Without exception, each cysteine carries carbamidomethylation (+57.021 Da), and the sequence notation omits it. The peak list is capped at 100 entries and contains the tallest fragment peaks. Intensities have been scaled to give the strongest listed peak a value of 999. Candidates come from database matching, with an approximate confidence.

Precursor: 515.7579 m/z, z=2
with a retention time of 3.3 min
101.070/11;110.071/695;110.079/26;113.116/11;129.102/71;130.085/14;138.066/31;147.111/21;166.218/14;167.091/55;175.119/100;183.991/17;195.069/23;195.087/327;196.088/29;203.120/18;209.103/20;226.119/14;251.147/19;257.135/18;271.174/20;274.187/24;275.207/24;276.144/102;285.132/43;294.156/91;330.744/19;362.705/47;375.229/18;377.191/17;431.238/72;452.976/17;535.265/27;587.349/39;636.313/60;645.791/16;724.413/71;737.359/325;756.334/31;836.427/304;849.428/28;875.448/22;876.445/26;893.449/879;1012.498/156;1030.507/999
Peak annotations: Imm-H 110.071, a2 167.091, y1 175.119, b2 195.087, b2 iso1 196.088, y2-NH3 271.174, b3-H2O 276.144, b3 294.156, b4-H2O 377.191, y4 535.265, y5 636.313, y6 737.359, y7 836.427, y8 893.449, precursor 1030.507
First choice: HGVTTCSLR
ID confidence: secure, 99%
Formula: C41H71N15O14S
Precursor mass error: -1.3 ppm
Intensity explained: 80%
Bonds covered: 6 of 8
Neutral mass: 1029.501 Da
Residues whose order the peaks leave open: C6-L8

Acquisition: Digest: trypsin. The instrument in this experiment was Orbitrap Fusion Lumos.